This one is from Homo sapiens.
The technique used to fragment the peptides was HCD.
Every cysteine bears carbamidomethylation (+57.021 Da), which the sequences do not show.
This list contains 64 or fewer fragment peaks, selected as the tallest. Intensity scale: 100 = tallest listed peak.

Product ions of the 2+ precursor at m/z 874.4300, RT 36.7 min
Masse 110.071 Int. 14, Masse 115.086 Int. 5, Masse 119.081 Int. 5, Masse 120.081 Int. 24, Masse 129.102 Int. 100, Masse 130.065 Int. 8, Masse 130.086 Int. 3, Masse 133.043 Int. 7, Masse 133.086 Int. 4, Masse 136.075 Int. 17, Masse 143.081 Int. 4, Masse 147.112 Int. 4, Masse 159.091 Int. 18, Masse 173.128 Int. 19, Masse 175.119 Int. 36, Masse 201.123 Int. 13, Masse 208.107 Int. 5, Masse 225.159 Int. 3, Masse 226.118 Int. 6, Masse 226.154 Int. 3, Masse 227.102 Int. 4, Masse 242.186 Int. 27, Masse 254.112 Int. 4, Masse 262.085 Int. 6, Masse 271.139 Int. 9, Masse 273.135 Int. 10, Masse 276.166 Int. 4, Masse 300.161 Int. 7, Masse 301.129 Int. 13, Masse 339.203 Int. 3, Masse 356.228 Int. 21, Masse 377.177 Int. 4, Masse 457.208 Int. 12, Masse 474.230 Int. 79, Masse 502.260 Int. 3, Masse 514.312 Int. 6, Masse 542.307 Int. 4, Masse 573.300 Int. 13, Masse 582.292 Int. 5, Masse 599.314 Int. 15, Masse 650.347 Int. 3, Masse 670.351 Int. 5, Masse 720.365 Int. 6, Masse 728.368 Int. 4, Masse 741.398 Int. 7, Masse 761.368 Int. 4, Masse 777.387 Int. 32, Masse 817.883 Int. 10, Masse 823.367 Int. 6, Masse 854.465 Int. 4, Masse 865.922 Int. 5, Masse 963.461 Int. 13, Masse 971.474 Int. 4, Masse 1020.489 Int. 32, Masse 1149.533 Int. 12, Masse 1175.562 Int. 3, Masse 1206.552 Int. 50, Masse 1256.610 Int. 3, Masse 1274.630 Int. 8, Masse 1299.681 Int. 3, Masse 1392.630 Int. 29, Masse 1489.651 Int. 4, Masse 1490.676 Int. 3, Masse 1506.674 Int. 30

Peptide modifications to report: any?
No modification to report.

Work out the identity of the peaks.
175.12: y1
377.18: y3
474.23: y4
573.30: y5
720.37: y6
777.39: y7
963.46: y8
1020.49: y9
1149.53: y10
1206.55: y11
1392.63: y12
1506.67: y13
817.88: y14^2+
242.19: b2
356.23: b3
542.31: b4
728.37: b6
971.47: b8
1175.56: b10
1274.63: b11
457.21: y4-17
1489.65: y13-17
225.16: b2-17
339.20: b3-17
1256.61: b11-18
514.31: a4
865.92: precursor-17^2+
273.14: int. NW-28
301.13: int. NW
120.08: F immonium
159.09: W immonium

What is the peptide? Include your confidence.
LKNWGEGWGFVPSDR
How sure: very strong
Runners-up: n/a

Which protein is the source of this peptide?
Pancreatic alpha-amylase (AMY2A, P04746), residues 292 to 306.

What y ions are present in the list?
y1, y3, y4, y5, y6, y7, y8, y9, y10, y11, y12, y13 and y14.

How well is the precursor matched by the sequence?
The mass error is -1.3 ppm, as the calculated m/z is 874.4312.

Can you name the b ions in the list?
b2, b3, b4, b6, b8, b10 and b11.